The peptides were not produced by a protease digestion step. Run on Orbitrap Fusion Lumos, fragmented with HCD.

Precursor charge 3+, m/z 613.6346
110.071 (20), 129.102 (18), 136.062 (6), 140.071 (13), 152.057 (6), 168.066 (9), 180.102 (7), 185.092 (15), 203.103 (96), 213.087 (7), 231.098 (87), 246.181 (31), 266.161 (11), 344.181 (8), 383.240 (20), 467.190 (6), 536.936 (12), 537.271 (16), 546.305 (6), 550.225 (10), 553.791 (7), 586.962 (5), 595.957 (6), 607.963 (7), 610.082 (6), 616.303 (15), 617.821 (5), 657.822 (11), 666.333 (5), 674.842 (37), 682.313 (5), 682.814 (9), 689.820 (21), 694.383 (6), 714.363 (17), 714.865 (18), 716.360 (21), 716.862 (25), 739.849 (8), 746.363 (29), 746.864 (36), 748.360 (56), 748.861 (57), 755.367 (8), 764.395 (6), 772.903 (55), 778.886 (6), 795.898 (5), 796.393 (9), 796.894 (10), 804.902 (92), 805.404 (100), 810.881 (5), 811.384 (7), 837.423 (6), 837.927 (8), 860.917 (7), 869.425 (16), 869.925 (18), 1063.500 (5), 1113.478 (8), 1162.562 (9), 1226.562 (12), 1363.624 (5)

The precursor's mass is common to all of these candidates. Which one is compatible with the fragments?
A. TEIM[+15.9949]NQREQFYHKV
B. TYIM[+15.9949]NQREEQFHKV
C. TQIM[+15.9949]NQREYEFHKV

A - TEIM[+15.9949]NQREQFYHKV. The b and y ions that match come to 11 for A, 4 for B and 5 for C.

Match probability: 99%
Peak identities:
| m/z | ion |
|---|---|
| 805.404 | y12^2+ isotope |
| 203.103 | a2 |
| 804.902 | y12^2+ |
| 231.098 | b2 |
| 748.861 | y11^2+ isotope |
| 748.360 | y11^2+ |
| 772.903 | y12-CH4SO^2+ |
| 674.842 | y10^2+ |
| 246.181 | y2 |
| 716.862 | y11-CH4SO^2+ isotope |
| 716.360 | y11-CH4SO^2+ |
| 110.071 | imm(H) |
| 383.240 | y3 |
| 869.925 | y13^2+ isotope |
| 537.271 | y12^3+ isotope |
| 869.425 | y13^2+ |
| 536.936 | y12^3+ |
| 266.161 | int HK |
| 796.894 | y12-NH3^2+ isotope |
| 796.393 | y12-NH3^2+ |
| 837.927 | y13-CH4SO^2+ isotope |
| 344.181 | b3 |
| 739.849 | y11-NH3^2+ |
| 607.963 | prec-NH3^3+ |
| 860.917 | y13-NH3^2+ |
| 553.791 | y8^2+ |
| 213.087 | b2-H2O |
| 837.423 | y13-CH4SO^2+ |
| 546.305 | y4 |
| 617.821 | y9^2+ |
| 666.333 | y10-NH3^2+ |
| 795.898 | y12-H2O^2+ |